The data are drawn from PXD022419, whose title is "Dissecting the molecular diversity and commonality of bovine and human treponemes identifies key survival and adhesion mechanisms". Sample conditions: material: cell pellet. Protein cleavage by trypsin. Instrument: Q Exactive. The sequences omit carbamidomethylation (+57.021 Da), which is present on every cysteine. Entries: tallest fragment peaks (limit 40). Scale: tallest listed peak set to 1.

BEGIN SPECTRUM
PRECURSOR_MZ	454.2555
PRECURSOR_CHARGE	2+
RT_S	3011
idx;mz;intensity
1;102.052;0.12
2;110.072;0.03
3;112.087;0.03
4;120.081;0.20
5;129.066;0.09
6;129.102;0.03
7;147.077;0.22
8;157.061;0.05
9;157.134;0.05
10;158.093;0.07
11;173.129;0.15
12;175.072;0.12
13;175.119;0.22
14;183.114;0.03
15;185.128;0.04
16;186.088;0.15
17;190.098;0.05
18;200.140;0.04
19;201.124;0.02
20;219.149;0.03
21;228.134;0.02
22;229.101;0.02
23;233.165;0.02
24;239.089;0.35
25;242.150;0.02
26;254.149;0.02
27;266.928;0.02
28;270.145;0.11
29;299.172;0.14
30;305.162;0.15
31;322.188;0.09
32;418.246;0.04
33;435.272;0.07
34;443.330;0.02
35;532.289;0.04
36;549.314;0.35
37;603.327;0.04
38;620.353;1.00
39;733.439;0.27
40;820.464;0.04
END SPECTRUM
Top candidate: SSIANLFR - 0.99
Modified residues: none; Calculated monoisotopic mass: 906.4923 Da; Backbone bonds with an ion: 7 of 7; Precursor neutral mass: 906.496 Da; Residues whose order the peaks leave open: none
Peak labels: 112.087 = imm(R-NH3), 120.081 = imm(F), 147.077 = a(2), 157.061 = b(2)-H2O, 157.134 = int(IA-CO), 158.093 = y(1)-NH3, 173.129 = int(SI-CO), 175.072 = b(2), 175.119 = y(1), 183.114 = int(SI-H2O), 185.128 = int(IA), 186.088 = int(AN), 200.140 = int(NL-CO), 201.124 = int(SI), 228.134 = int(NL), 270.145 = b(3)-H2O, 299.172 = int(IAN), 305.162 = y(2)-NH3, 322.188 = y(2), 418.246 = y(3)-NH3, 435.272 = y(3), 532.289 = y(4)-NH3, 549.314 = y(4), 603.327 = y(5)-NH3, 620.353 = y(5), 733.439 = y(6), 820.464 = y(7)